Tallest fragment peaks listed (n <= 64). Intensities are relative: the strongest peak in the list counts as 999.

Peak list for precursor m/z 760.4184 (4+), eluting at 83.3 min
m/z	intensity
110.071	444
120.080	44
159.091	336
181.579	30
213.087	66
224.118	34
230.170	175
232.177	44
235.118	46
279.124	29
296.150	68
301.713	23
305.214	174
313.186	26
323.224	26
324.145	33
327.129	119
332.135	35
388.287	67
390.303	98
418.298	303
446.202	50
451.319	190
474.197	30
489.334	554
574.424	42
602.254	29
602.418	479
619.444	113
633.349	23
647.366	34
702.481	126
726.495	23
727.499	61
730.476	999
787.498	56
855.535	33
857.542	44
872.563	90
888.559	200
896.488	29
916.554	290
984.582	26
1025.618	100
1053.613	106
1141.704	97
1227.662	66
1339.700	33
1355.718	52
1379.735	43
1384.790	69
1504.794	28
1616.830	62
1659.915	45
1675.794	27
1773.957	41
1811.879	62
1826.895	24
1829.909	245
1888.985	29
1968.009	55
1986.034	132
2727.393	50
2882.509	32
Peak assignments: 110.07 [imm(H)], 120.08 [imm(F)], 159.09 [imm(W)], 213.09 [internal PD], 235.12 [internal HP], 296.15 [internal WH-CO], 305.21 [tag ion], 313.19 [internal ALQ], 324.15 [internal WH], 327.13 [internal PDN], 390.30 [a1], 418.30 [b1], 451.32 [y1], 474.20 [internal PDNF], 489.33 [b2], 574.42 [a3], 602.25 [internal PDNFQ], 602.42 [b3], 633.35 [b8++], 702.48 [a4], 730.48 [b4], 888.56 [a5], 916.55 [b5], 1025.62 [a6], 1053.61 [b6], 1141.70 [y4], 1379.74 [b9], 1384.79 [y6], 1659.92 [y8], 1773.96 [y9], 1888.99 [y10], 1968.01 [y11-H2O], 1986.03 [y11]
Possible peptides:
- (+304.21)-LALQWHPDNFQNEEEK(+304.21)K(+304.21): secure, 99%
Mods: a TMTpro tag on the N-terminus, a TMTpro tag on K16 and a TMTpro tag on K17 | Elemental formula: C119[13C]21H215N29[15N]6O39 | Theoretical neutral mass: 3037.6443 Da | Precursor error: +0.1 ppm | Cleavages seen: 12 of 16 | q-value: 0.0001 | Source protein: DnaJ homolog subfamily C member 3 (Dnajc3, Q91YW3) | Protein's organism: Mus musculus

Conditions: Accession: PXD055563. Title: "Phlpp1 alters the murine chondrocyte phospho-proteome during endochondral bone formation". Sample species: Mus musculus. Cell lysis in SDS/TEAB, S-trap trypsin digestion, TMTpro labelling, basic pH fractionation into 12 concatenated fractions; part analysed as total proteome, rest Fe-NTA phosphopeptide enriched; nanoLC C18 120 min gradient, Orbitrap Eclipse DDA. Recorded for this sample: material: chondrocytes; extract: total protein (unenriched); fraction: 10. Digest: trypsin.